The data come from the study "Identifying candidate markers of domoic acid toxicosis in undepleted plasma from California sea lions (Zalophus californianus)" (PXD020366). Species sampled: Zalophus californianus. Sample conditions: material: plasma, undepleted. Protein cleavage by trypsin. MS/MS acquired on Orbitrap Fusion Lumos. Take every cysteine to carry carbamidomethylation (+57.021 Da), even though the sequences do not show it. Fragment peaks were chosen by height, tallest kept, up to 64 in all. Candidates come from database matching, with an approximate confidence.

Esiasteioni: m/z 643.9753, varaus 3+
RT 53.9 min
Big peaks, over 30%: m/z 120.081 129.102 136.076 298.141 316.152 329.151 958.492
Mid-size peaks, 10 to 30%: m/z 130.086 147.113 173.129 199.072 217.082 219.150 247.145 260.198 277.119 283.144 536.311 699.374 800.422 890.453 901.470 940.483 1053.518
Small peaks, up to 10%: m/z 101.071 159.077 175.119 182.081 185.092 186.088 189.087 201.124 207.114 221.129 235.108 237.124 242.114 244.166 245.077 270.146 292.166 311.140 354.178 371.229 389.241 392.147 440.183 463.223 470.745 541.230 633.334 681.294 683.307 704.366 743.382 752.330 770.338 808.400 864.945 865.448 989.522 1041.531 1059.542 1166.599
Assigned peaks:
147.113 → y1+
260.198 → y2+
389.241 → y3+
536.311 → y4+
699.374 → y5+
800.422 → y6+
901.470 → y7+
958.492 → y8+
1059.542 → y9+
292.166 → b2+
683.307 → b5+
770.338 → b6+
129.102 → y1-H2O+
130.086 → y1-NH3+
371.229 → y3-H2O+
940.483 → y8-H2O+
470.745 → y8-H2O++
1041.531 → y9-H2O+
752.330 → b6-H2O+
392.147 → int. EDF
440.183 → int. YFE
541.230 → int. TYFE
120.081 → Imm-F
136.076 → Imm-Y
Assignment: YKEDFSTTGTTYFEIK, 99%
Modified residues: none
Monoisotopic mass: 1928.9044 Da
Precursor mass error: -0.2 ppm
Share of listed intensity explained: 47%
Taxon: Zalophus californianus
Order taken from the database: Y1-K2, E3-F5